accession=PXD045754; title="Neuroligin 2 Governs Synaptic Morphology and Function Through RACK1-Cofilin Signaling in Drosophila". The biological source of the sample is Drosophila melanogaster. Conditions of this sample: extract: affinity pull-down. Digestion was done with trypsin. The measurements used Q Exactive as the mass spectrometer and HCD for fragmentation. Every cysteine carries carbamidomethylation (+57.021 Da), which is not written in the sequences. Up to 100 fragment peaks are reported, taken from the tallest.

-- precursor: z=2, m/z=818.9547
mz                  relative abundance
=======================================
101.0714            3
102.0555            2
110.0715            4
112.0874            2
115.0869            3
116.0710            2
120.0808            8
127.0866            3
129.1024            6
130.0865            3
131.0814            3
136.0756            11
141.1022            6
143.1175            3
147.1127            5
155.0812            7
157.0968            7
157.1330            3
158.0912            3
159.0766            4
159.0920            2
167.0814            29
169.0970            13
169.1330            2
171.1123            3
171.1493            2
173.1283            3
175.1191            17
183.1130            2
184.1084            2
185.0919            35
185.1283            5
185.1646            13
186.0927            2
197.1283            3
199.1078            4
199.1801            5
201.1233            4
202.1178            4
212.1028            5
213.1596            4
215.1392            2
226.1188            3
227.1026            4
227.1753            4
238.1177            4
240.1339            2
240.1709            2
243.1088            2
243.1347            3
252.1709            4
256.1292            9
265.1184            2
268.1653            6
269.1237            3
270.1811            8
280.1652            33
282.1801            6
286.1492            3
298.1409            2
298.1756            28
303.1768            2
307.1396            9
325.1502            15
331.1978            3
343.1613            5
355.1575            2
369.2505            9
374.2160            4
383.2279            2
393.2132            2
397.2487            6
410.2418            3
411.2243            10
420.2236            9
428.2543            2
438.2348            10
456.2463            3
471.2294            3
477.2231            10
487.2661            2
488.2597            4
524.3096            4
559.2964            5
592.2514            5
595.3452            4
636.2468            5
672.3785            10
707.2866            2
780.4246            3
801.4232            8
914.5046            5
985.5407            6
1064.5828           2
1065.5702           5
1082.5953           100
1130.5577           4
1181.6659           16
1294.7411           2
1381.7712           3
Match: SAPSIVPALELANAQR, 0.99
Modified residues: none; Elemental formula: C71H121N21O23; Cleavages seen: 14 of 15; Organism: Drosophila melanogaster; Observed mass: 1635.895 Da; Residues the ladder does not order: S1-A2
Annotation: 175.12 = y1, 303.18 = y2, 374.22 = y3, 488.26 = y4, 559.30 = y5, 672.38 = y6, 801.42 = y7, 914.50 = y8, 985.54 = y9, 1082.60 = y10, 1181.67 = y11, 1294.74 = y12, 1381.77 = y13, 159.08 = b2, 256.13 = b3, 343.16 = b4, 456.25 = b5, 158.09 = y1-NH3, 286.15 = y2-NH3, 471.23 = y4-NH3, 1064.58 = y10-H2O, 1065.57 = y10-NH3, 238.12 = b3-H2O, 325.15 = b4-H2O, 438.23 = b5-H2O, 131.08 = a2, 268.17 = int. VPA, 280.17 = int. PSI-H2O, 282.18 = int. PAL, 298.18 = int. PSI, 411.22 = int. PALE, 524.31 = int. PALEL, 595.35 = int. PALELA, 101.07 = imm Q, 102.06 = imm E, 112.09 = imm R-NH3